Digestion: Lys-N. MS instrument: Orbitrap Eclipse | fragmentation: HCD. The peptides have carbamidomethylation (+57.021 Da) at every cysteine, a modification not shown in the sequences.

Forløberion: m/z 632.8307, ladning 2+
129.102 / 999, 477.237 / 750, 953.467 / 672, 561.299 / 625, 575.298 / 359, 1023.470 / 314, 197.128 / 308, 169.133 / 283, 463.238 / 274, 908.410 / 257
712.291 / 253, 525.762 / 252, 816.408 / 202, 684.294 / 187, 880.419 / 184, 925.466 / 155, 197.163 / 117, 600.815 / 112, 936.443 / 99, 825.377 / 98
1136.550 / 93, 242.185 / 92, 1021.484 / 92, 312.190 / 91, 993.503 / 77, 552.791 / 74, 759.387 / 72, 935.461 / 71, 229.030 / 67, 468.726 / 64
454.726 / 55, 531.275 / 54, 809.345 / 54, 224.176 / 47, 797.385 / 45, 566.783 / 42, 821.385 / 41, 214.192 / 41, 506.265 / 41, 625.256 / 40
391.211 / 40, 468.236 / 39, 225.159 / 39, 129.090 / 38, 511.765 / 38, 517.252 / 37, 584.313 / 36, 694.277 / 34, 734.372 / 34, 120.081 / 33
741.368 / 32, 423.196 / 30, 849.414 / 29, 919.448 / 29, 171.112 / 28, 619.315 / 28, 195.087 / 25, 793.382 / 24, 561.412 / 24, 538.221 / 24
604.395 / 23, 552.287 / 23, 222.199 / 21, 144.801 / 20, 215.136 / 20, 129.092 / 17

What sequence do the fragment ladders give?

Converting the precursor at m/z 632.8307 (2+) to neutral mass gives 1263.647 Da.

The y-ion series, read from the C-terminus, with a start of 19.018 (water plus a proton):
y2 215.136: +196.118 = possibly P + V (order not shown)
y3 312.190: +97.054 = P
y5 506.265: +194.075 = possibly G + H (order not shown)
y7 734.372: +228.107 = possibly D + L/I, or E + V, or M + P (order not shown)
y8 849.414: +115.042 = D
y9 936.443: +87.029 = S
y10 1023.470: +87.027 = S
y11 1136.550: +113.080 = L/I
Delta mass, final y ion to intact peptide (MH+): 128.10 = K

b ladder (N-terminus first), start = proton (1.007):
b2 242.185: +241.178 = possibly K + L/I (order not shown)
b? 531.275: +289.090 = possibly C(+57.02) + E (order not shown)
b? 759.387: +228.112 = possibly D + L/I, or E + V, or M + P (order not shown)
b? 816.408: +57.021 = G
b? 953.467: +137.059 = H
Step from the final b ion to the whole peptide (MH+ - H2O): 293.18 = possibly H + R (order not shown)

Together the steps give KLSSD(228.112 Da)GHP(196.118 Da), with each open stretch written as its mass. Any L could be I.

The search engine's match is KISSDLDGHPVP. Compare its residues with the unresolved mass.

LD accounts for the 228.112 gap (calc. 228.111).
VP accounts for the 196.118 gap (calc. 196.121).
The peptide's calculated mass is 1263.646 Da.

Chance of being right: 99%
Labelled peaks: int. GH = 195.087, y2-H2O+ = 197.128, a2+ = 214.192, y2+ = 215.136, b2-H2O+ = 224.176, b2-NH3+ = 225.159, b2+ = 242.185, y3+ = 312.190, int. LDGH = 423.196, b9-H2O++ = 468.236, y9++ = 468.726, b9++ = 477.237, y5+ = 506.265, b10-NH3++ = 517.252, b10++ = 525.762, b5+ = 531.275, b11-NH3++ = 566.783, b11++ = 575.298, y7+ = 734.372, b7-H2O+ = 741.368, b7+ = 759.387, b8+ = 816.408, y8+ = 849.414, a9+ = 925.466, b9-H2O+ = 935.461, y9+ = 936.443, b9+ = 953.467, y10+ = 1023.470, y11+ = 1136.550